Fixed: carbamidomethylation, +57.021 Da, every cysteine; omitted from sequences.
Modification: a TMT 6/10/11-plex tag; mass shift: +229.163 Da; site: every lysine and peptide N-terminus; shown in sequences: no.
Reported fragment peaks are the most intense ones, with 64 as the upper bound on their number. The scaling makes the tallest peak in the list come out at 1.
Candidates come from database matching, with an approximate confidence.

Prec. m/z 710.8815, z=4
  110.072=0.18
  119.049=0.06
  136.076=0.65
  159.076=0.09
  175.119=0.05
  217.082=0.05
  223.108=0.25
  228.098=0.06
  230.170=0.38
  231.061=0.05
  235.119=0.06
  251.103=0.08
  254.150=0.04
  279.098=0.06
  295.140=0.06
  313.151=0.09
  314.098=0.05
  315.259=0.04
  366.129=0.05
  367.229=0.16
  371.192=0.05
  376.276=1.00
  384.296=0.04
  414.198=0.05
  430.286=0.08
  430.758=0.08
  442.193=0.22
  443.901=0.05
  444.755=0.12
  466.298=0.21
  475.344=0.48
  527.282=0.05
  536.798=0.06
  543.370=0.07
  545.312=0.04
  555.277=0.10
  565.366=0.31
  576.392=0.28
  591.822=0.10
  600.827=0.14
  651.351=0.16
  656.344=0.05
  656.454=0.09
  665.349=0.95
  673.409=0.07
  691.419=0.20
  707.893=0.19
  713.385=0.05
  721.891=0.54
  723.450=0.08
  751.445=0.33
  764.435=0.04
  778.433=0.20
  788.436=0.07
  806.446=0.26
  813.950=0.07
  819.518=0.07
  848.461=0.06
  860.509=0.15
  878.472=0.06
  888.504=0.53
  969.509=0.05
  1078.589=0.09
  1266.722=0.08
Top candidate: HVVWHPSQELLASASYDDTVK
Confidence in the match: 99%
Runners-up: none in contention
Monoisotopic mass: 2839.4910 Da
Matched intensity: 85%
Protein: Probable cytosolic iron-sulfur protein assembly protein CIAO1 (CIAO1, O76071)
Residues: 155-175
Measured neutral mass: 2839.497 Da
Residues the ladder does not order: P6-S7, S13-S15
Interpreted peaks: 110.072 (immonium H) | 136.076 (immonium Y) | 159.076 (internal AS) | 217.082 (internal DT) | 223.108 (internal SY-CO) | 230.170 (tag ion) | 231.061 (internal DD) | 235.119 (internal HP) | 251.103 (internal SY) | 279.098 (internal YD) | 295.140 (internal PSQ-H2O) | 313.151 (internal PSQ) | 366.129 (internal SYD) | 367.229 (b1) | 371.192 (internal QEL) | 376.276 (y1) | 442.193 (internal PSQE) | 443.901 (b9³⁺) | 444.755 (b5²⁺) | 466.298 (b2) | 475.344 (y2) | 536.798 (b7²⁺) | 555.277 (internal PSQEL) | 565.366 (b3) | 576.392 (y3) | 591.822 (b8-H2O²⁺) | 600.827 (b8²⁺) | 656.344 (b9-H2O²⁺) | 665.349 (b9²⁺) | 673.409 (y4-H2O) | 691.419 (y4) | 721.891 (b10²⁺) | 723.450 (a4) | 751.445 (b4) | 778.433 (b11²⁺) | 788.436 (y5-H2O) | 806.446 (y5) | 813.950 (b12²⁺) | 848.461 (b13-H2O²⁺) | 860.509 (a5) | 888.504 (b5) | 969.509 (y6)

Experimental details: The sample was obtained from Homo sapiens. Experimental condition: run type: fraction series; material: cells; fraction: 7. The digesting enzyme was trypsin. Mass spectrometer Q Exactive HF, fragmentation HCD.